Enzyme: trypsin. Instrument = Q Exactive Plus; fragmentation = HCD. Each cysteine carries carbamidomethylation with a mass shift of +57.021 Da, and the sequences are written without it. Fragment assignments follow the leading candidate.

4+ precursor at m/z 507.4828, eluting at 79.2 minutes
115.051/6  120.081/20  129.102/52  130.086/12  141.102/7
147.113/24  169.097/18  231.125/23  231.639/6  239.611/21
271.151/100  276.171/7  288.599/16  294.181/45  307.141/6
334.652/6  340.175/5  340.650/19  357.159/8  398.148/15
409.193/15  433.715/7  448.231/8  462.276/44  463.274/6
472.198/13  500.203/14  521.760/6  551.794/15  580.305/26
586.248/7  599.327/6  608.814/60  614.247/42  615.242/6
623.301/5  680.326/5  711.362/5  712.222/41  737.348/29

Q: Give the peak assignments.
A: internal-GG = 115.05, imm F = 120.08, y(1)-H2O = 129.10, y(1)-NH3 = 130.09, internal-PA-CO = 141.10, y(1) = 147.11, internal-PA = 169.10, y(4)++ = 231.64, b(2) = 271.15, y(2)-H2O = 276.17, y(2) = 294.18, b(3)-H3PO4 = 340.18, b(6)-H3PO4++ = 357.16, y(4) = 462.28, b(4)-H3PO4 = 500.20, y(11)++ = 551.79, y(12)++ = 580.31, y(5) = 599.33, y(13)++ = 608.81, b(5)-H3PO4 = 614.25, b(5) = 712.22

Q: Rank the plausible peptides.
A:
1. RNS[Phospho]CNVGGGGGGFKHPAFK - secure, 99%